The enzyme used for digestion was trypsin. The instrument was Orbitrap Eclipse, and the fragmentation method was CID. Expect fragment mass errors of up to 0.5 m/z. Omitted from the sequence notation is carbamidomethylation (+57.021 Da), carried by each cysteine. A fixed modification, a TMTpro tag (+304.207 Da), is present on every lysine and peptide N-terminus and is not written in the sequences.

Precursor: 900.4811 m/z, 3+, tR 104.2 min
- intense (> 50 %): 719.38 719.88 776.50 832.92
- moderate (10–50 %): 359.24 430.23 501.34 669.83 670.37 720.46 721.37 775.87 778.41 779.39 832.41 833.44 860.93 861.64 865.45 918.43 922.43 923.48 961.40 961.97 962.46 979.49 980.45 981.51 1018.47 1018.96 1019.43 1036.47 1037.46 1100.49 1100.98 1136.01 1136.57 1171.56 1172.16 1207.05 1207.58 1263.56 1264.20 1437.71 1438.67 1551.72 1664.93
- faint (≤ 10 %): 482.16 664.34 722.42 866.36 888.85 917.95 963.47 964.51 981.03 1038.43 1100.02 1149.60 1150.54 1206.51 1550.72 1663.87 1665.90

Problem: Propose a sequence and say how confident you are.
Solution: ANDASTVFDLVILGGGSGGYAAALR (prob. 99%)

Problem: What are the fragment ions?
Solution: y3+ (359.24) | y4+ (430.23) | b7++ (482.16) | y5+ (501.34) | y6+ (664.34) | b10++ (669.83) | b11++ (719.38) | y7+ (721.37) | y7+ M+1 (722.42) | b12++ (775.87) | y8+ (778.41) | y8+ M+1 (779.39) | b13++ (832.92) | b14++ (860.93) | y9+ (865.45) | y9+ M+1 (866.36) | b16++ (917.95) | y10+ (922.43) | y10+ M+1 (923.48) | b17++ (961.97) | y11+ (979.49) | y11+ M+1 (980.45) | b18-H2O++ (981.03) | b19++ (1018.96) | y12+ (1036.47) | y12+ M+1 (1037.46) | b20++ (1100.49) | b21++ (1136.01) | y13+ (1149.60) | y13+ M+1 (1150.54) | b22++ (1171.56) | b23++ (1207.05) | b9-H2O+ (1207.58) | b24++ (1263.56) | b11+ (1437.71) | b12+ (1550.72) | b12+ M+1 (1551.72) | b13+ (1663.87)

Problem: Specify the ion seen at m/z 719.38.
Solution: The m/z 719.38 peak is b11++, meaning the first 11 residues (ANDASTVFDLV), charge 2+.

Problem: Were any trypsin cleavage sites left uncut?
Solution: No missed cleavages.